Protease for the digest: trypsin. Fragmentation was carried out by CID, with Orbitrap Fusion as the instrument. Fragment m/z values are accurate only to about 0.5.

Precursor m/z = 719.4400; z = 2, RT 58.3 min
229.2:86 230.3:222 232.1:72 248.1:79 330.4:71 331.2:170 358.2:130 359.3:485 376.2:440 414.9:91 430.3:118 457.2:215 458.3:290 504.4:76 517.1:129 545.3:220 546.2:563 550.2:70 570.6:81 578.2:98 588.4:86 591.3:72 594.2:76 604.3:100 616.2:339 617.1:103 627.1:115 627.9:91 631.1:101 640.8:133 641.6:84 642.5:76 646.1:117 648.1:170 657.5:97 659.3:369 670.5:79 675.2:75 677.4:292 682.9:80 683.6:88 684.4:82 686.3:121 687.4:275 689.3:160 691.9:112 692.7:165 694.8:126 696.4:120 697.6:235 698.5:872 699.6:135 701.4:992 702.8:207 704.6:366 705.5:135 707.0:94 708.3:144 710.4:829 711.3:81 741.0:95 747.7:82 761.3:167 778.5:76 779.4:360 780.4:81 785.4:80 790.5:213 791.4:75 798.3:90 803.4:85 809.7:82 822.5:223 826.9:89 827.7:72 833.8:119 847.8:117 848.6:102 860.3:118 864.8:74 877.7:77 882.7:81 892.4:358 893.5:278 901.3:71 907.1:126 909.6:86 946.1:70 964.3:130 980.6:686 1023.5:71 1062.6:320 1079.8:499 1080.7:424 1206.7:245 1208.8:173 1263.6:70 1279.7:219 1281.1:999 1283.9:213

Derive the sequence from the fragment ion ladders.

The precursor ion (m/z 719.4400, charge 2+) has a neutral mass of 1436.865 Da.

y ladder, starting at 19.018 for water plus a proton, read from the C-terminus:
y1 376.2: +357.2 = K(+229.16)
y? 546.2: +170.0 = maybe A + V, or G + L/I; order not shown
y? 659.3: +113.1 = L/I
y? 822.5: +163.2 = Y
y? 893.5: +71.0 = A
y? 980.6: +87.1 = S
y? 1079.8: +99.2 = V
Remainder from the last y ion to MH+: 358.1 = E with the terminal +229.16

From a start of one proton (1.007), the b ions read from the N-terminal end:
b1 359.3: +358.3 = E with the terminal +229.16
b2 458.3: +99.0 = V
b3 545.3: +87.0 = S
b4 616.2: +70.9 = A
b5 779.4: +163.2 = Y
b6 892.4: +113.0 = L/I
b? 1062.6: +170.2 = maybe A + V, or G + L/I; order not shown
Between the last b ion and the whole peptide (MH+ - H2O): 357.3 = K(+229.16)

Together the steps give (tmt)-EVSAYL[gap 170.2]K(tmt), with each open stretch written as its mass. I and L are not distinguished.

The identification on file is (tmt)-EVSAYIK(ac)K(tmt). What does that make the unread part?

170.2 = K(ac) (calculated 170.106)
Peptide mass: 1436.864 Da (calculated).

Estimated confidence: near certain
Fragment matches: {"376.2": "y1", "546.2": "y2", "659.3": "y3", "822.5": "y4", "893.5": "y5", "980.6": "y6", "1079.8": "y7", "359.3": "b1", "458.3": "b2", "545.3": "b3", "616.2": "b4", "779.4": "b5", "892.4": "b6", "1062.6": "b7", "761.3": "b5-H2O", "331.2": "a1", "430.3": "a2", "710.4": "parent-H2O++", "617.1": "b4 isotope", "780.4": "b5 isotope", "1080.7": "y7 isotope"}